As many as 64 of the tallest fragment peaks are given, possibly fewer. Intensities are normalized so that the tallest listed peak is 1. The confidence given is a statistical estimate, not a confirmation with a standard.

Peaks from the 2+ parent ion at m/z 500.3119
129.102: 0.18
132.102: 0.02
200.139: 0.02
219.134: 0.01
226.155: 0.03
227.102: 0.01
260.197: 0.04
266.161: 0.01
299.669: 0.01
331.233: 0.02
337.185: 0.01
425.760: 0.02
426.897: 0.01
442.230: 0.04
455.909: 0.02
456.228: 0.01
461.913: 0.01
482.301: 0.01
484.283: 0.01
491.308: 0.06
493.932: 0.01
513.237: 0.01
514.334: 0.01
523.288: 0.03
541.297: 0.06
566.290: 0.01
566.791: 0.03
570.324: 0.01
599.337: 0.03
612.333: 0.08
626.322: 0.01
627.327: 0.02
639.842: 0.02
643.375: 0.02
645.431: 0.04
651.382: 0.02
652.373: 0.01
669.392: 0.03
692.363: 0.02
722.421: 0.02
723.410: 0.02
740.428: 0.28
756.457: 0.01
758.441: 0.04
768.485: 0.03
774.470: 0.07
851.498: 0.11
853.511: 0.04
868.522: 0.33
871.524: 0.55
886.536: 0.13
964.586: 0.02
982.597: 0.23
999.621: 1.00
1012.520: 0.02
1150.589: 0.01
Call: KPESKVAKL (prob. 0.99)
Mods: none; Chemical formula: C45H82N12O13; Calculated mass: 998.6124 Da; Protein: H/ACA ribonucleoprotein complex subunit DKC1 (DKC1, O60832); Position in protein: 39-47; Species: Homo sapiens; Observed mass: 998.609 Da; Order taken from the database: none
Peaks accounted for: 132.102 (y1), 260.197 (y2), 331.233 (y3), 645.431 (y6), 774.470 (y7), 871.524 (y8), 226.155 (b2), 442.230 (b4), 570.324 (b5), 669.392 (b6), 740.428 (b7), 868.522 (b8), 756.457 (y7-H2O), 853.511 (y8-H2O), 337.185 (b3-H2O), 651.382 (b6-H2O), 722.421 (b7-H2O), 723.410 (b7-NH3), 851.498 (b8-NH3), 425.760 (b8-H2O++), 491.308 (prec-H2O++), 999.621 (prec), 200.139 (int AK), 227.102 (int PE), 541.297 (int PESKV), 612.333 (int PESKVA)

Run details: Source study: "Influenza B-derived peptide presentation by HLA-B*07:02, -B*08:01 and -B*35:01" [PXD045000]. Taxonomy: Homo sapiens. Conditions of this sample: strain: C1R.B*07:02; material: B-lymphoblastoid cells; genotype: transfected with HLA-B*07:02; treatment: uninfected; extract: HLA class I peptides immunopurified with W6/32 antibody; fraction: pool 8. Digestion: none; peptides measured without protease treatment. Note that the instrument was Q Exactive.